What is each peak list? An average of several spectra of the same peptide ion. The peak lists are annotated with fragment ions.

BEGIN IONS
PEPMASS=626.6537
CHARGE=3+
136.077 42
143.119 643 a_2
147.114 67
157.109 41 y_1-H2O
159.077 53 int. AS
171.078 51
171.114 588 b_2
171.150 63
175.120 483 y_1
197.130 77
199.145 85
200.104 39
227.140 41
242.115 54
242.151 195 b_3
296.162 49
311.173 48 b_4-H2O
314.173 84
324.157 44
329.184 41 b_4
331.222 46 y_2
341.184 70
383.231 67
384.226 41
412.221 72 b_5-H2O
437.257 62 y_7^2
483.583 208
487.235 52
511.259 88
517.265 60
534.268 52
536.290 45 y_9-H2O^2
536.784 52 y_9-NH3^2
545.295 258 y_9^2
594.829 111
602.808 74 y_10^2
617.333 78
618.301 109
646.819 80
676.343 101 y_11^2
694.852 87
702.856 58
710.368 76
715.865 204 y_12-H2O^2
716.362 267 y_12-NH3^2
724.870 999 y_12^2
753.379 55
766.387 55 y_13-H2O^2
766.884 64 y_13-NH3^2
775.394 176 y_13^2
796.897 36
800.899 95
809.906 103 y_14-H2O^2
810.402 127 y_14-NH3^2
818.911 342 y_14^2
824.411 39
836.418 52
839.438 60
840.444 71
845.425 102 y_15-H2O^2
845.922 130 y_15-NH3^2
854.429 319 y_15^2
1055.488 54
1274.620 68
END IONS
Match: GLASTPFDSEGVRTERR [0.99]
Formula: C78H128N26O28
Calculated mass: 1876.9391 Da
Backbone bonds with an ion: 10 of 16
Protein: Metalloprotease PmbA (pmbA, P0AFK0)

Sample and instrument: Species: Escherichia coli. Fragmentation mode: HCD.